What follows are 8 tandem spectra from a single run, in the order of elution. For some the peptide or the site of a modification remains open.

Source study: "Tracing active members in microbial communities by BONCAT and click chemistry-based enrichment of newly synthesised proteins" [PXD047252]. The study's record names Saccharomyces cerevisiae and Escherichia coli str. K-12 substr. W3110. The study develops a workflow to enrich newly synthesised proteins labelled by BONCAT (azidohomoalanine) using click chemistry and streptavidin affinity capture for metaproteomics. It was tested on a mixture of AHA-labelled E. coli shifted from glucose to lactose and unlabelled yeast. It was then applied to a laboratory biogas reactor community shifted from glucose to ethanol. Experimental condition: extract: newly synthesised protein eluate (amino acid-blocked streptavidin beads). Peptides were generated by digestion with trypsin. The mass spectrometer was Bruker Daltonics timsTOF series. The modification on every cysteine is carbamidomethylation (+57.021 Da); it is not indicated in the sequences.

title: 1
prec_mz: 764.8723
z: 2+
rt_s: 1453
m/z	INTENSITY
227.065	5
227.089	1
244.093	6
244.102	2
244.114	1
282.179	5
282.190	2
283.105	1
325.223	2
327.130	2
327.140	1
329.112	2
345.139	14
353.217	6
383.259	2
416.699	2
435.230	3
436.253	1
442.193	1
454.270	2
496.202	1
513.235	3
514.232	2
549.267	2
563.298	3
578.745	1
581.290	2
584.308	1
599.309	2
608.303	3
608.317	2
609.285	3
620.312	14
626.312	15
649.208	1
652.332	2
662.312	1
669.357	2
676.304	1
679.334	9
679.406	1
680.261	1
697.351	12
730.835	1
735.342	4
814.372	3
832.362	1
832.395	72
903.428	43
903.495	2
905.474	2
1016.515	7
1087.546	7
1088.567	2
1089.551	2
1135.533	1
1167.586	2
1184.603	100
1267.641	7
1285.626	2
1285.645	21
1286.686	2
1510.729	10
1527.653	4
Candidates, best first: {"NETPALAPDGQPYR": 0.99}
Modifications: none; Bonds covered: 10 of 13; Measured neutral mass: 1527.730 Da
Labelled peaks: 435.230 = y3+ | 563.298 = y4+ | 620.312 = y5+ | 735.342 = y6+ | 832.395 = y7+ | 416.699 = y7++ | 903.428 = y8+ | 1016.515 = y9+ | 1087.546 = y10+ | 1184.603 = y11+ | 1285.645 = y12+ | 244.093 = b2+ | 345.139 = b3+ | 442.193 = b4+ | 513.235 = b5+ | 626.312 = b6+ | 697.351 = b7+ | 814.372 = y7-H2O+ | 1167.586 = y11-NH3+ | 1267.641 = y12-H2O+ | 227.065 = b2-NH3+ | 327.130 = b3-H2O+ | 496.202 = b5-NH3+ | 608.303 = b6-H2O+ | 609.285 = b6-NH3+ | 679.334 = b7-H2O+ | 669.357 = a7+ | 282.179 = internal PAL | 353.217 = internal PALA

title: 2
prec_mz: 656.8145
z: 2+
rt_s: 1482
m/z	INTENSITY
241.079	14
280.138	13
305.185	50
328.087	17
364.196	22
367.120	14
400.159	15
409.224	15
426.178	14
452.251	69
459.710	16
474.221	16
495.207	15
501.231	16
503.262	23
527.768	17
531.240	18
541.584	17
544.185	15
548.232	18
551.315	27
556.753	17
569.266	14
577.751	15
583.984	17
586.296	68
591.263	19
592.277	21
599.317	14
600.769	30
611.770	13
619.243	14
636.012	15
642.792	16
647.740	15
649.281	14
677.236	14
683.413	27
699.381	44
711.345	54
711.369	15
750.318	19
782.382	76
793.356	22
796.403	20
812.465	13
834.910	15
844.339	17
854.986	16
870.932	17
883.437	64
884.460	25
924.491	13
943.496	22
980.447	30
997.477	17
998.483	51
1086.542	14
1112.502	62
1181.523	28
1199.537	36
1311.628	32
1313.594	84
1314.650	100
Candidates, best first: {"LSN[Deamidated]NTACVFTGK": 0.98}
Modifications: deamidation on N3; Bonds covered: 9 of 11; Measured neutral mass: 1311.614 Da
Labelled peaks: 305.185 = y3+ | 452.251 = y4+ | 551.315 = y5+ | 711.345 = y6+ | 782.382 = y7+ | 883.437 = y8+ | 997.477 = y9+ | 1112.502 = y10+ | 556.753 = y10++ | 1199.537 = y11+ | 531.240 = b5+ | 980.447 = y9-NH3+ | 548.232 = y10-NH3++ | 1181.523 = y11-H2O+ | 591.263 = y11-H2O++ | 844.339 = b8-NH3+

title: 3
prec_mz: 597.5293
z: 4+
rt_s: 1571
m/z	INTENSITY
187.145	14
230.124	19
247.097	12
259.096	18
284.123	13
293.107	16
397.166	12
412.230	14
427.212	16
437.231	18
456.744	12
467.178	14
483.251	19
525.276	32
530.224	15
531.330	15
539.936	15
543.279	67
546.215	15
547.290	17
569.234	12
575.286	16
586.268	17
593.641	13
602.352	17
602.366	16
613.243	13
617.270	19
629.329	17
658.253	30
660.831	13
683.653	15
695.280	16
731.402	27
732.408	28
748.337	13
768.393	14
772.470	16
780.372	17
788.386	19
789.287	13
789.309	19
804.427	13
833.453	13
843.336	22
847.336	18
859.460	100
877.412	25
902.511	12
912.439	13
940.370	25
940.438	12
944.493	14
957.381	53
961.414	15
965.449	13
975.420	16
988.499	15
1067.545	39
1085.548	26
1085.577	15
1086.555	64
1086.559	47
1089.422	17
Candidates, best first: {"TLNENYHMPAMPEGAEEGIRK": 0.90}
Modifications: none; Bonds covered: 7 of 20; Measured neutral mass: 2386.088 Da
Labelled peaks: 602.366 = y5+ | 731.402 = y6+ | 859.460 = y8+ | 988.499 = y9+ | 1085.548 = y10+ | 543.279 = y10++ | 965.449 = y17++ | 586.268 = b10++ | 1067.545 = y10-H2O+ | 187.145 = a2+ | 284.123 = internal PEG | 613.243 = internal PEGAEE

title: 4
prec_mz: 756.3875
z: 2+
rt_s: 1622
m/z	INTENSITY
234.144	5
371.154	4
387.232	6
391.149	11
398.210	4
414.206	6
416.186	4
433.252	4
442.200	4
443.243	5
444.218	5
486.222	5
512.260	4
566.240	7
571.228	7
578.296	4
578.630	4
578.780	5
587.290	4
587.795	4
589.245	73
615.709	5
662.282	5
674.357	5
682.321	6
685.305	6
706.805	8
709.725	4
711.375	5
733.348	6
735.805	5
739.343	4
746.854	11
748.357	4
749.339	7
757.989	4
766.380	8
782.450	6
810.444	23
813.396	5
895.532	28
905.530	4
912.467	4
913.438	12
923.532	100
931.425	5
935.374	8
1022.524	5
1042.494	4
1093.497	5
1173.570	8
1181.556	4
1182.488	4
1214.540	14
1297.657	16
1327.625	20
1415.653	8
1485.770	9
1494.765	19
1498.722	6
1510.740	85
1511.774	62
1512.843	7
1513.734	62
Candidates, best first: {"EGTRPAVVIPTNEE": 0.65}
Measured neutral mass: 1510.760 Da
Labelled peaks: 391.149 = y3+ | 589.245 = y5+ | 444.218 = b4+ | 711.375 = b7+ | 810.444 = b8+ | 923.532 = b9+ | 571.228 = y5-H2O+ | 685.305 = y6-NH3+ | 782.450 = a8+ | 895.532 = a9+ | 1511.774 = parent+

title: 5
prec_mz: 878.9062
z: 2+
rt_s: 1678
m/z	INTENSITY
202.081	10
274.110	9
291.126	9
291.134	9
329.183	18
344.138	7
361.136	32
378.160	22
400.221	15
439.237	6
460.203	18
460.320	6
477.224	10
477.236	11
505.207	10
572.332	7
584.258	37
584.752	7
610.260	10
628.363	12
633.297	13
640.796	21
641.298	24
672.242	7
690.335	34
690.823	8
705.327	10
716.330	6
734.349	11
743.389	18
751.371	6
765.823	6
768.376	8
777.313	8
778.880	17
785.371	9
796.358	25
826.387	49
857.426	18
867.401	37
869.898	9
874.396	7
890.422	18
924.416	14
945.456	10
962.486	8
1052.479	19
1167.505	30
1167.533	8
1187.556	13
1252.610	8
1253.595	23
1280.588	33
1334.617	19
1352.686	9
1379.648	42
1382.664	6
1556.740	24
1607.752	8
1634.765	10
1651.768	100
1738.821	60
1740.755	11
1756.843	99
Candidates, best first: {"GANFDKYAGQDIVSNAS": 0.99}
Modifications: none; Bonds covered: 11 of 16; Measured neutral mass: 1755.798 Da
Labelled peaks: 291.134 = y3+ | 378.160 = y4+ | 477.236 = y5+ | 705.327 = y7+ | 890.422 = y9+ | 1252.610 = y12+ | 505.207 = b5+ | 633.297 = b6+ | 796.358 = b7+ | 867.401 = b8+ | 924.416 = b9+ | 1052.479 = b10+ | 1167.505 = b11+ | 584.258 = b11++ | 1280.588 = b12+ | 640.796 = b12++ | 1379.648 = b13+ | 690.335 = b13++ | 1651.768 = b16+ | 826.387 = b16++ | 361.136 = y4-NH3+ | 460.203 = y5-NH3+ | 1634.765 = b16-NH3+ | 869.898 = parent-H2O++ | 202.081 = internal SN | 641.298 = b12++ M+1

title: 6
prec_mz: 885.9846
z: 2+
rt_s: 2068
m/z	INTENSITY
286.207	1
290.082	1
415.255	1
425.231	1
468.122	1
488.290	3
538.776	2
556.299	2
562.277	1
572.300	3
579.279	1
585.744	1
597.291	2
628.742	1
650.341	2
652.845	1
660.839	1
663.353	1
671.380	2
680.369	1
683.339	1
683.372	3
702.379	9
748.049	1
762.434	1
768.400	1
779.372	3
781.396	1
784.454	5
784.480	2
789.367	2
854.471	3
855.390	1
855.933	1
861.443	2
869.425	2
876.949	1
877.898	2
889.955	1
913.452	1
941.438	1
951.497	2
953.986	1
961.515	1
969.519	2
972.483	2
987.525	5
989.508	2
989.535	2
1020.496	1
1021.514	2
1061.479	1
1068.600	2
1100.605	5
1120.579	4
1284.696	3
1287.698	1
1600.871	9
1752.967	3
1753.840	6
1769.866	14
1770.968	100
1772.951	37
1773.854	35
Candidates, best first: {"GIGKESVIWVVDGGNIK": 0.60}
Measured neutral mass: 1769.955 Da
Labelled peaks: 488.290 = y5+ | 702.379 = y7+ | 987.525 = y9+ | 1100.605 = y10+ | 1600.871 = y15+ | 572.300 = b6+ | 671.380 = b7+ | 784.454 = b8+ | 969.519 = y9-H2O+ | 1770.968 = parent+

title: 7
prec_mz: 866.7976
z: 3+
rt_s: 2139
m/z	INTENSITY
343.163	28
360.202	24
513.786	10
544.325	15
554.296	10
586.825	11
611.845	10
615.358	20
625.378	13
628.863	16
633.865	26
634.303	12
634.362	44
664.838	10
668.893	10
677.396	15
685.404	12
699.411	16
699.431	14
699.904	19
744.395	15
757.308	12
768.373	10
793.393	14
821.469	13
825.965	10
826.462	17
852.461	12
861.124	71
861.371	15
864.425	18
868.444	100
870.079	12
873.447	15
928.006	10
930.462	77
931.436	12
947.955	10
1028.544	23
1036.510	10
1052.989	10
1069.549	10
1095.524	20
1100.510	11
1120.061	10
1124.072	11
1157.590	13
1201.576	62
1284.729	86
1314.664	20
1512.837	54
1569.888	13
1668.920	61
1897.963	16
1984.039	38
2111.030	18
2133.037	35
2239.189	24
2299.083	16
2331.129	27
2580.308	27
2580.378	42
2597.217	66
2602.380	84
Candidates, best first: unidentified
Measured neutral mass: 2597.371 Da

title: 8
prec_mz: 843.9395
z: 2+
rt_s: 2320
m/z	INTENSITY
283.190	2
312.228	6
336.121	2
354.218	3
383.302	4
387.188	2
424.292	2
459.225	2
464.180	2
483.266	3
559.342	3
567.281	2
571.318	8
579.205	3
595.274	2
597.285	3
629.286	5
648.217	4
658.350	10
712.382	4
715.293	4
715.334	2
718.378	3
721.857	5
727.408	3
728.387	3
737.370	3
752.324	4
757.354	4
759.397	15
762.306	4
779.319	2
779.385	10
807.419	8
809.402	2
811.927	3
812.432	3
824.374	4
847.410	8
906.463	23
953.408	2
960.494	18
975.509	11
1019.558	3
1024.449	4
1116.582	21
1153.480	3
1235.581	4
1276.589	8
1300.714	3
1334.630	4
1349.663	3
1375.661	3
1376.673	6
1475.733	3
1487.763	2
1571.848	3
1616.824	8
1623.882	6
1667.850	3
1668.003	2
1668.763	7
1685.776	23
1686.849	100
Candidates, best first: {"SLGEAIGVLEQQSDLK": 0.60}
Measured neutral mass: 1685.864 Da
Labelled peaks: 718.378 = y6+ | 847.410 = y7+ | 960.494 = y8+ | 1116.582 = y10+ | 1300.714 = y12+ | 387.188 = b4+ | 571.318 = b6+ | 727.408 = b8+